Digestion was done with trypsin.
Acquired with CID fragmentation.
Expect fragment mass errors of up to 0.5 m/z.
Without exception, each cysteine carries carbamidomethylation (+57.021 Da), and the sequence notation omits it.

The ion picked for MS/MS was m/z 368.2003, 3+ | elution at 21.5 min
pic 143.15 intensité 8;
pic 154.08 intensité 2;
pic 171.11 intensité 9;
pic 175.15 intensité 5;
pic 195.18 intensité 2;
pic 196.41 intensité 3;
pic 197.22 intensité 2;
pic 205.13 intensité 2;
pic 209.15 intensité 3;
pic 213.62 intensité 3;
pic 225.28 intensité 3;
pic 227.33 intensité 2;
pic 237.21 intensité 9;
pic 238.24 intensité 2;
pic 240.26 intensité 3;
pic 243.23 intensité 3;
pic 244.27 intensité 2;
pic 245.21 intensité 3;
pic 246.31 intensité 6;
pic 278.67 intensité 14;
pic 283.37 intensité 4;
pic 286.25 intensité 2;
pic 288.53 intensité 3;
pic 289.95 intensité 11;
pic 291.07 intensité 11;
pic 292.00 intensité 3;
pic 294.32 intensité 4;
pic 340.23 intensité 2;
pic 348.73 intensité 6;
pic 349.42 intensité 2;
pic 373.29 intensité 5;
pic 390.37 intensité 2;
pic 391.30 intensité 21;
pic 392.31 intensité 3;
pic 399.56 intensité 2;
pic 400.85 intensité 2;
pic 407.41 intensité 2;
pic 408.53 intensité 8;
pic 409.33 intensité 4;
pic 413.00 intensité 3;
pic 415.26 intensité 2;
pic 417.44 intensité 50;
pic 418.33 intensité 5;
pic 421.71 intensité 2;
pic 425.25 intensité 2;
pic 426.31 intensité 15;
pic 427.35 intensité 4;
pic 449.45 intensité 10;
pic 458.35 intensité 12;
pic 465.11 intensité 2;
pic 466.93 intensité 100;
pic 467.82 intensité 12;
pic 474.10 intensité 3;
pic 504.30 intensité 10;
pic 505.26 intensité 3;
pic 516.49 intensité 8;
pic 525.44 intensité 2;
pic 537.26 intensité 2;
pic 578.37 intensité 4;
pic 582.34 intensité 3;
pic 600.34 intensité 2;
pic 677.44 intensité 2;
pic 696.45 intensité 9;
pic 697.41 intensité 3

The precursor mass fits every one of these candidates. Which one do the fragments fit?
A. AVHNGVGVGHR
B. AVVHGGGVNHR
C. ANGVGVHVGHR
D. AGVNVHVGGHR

B, peptide AVVHGGGVNHR.

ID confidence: high
Fragment annotation:
- 143.15: a(2)
- 171.11: b(2)
- 175.15: y(1)
- 278.67: y(8) 3+
- 289.95: b(7) 2+
- 348.73: y(7) 2+
- 417.44: y(8) 2+
- 426.31: y(3)
- 427.35: y(3) isotope
- 466.93: y(9) 2+
- 525.44: y(4)
- 578.37: b(7)
- 582.34: y(5)
- 677.44: b(8)
- 696.45: y(7)
- 697.41: y(7) isotope